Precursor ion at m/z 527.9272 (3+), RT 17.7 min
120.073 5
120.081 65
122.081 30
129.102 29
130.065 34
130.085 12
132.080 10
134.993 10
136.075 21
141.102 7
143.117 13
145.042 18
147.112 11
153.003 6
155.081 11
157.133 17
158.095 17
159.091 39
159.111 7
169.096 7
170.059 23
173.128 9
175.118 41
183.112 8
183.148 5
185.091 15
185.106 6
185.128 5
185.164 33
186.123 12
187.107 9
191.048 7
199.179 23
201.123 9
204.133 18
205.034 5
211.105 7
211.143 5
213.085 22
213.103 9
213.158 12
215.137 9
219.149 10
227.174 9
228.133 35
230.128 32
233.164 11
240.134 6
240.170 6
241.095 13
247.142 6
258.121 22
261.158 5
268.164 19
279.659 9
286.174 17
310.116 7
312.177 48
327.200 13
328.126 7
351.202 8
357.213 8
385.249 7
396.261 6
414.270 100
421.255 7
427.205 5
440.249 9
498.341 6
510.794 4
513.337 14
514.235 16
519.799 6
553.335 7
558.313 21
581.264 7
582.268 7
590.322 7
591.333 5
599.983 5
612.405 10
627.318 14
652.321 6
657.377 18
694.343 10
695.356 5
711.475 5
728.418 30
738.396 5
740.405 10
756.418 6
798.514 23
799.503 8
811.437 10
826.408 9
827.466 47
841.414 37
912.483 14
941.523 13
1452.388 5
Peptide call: CSPDPGLTALLSDHR
Est. probability: 90%
Other candidates: n/a
PTMs: none | Chemical formula: C66H108N20O23S | Calculated monoisotopic mass: 1580.7617 Da | Share of listed intensity explained: 13% | Bond coverage: 10 of 14 | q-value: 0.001 | From protein: Hemopexin (Hpx, Q91X72)
Assignments:
- y1, 175.12
- y2, 312.18
- y3, 427.21
- y4, 514.24
- y5, 627.32
- y6, 740.41
- y7, 811.44
- y8, 912.48
- y11 2+, 590.32
- b2, 191.05
- y1-NH3, 158.10

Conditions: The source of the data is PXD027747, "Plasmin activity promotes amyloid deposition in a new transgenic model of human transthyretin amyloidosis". organism=Mus musculus. Proteins were subjected to digestion with trypsin. Tandem mass spectra were obtained on Q Exactive by means of HCD fragmentation.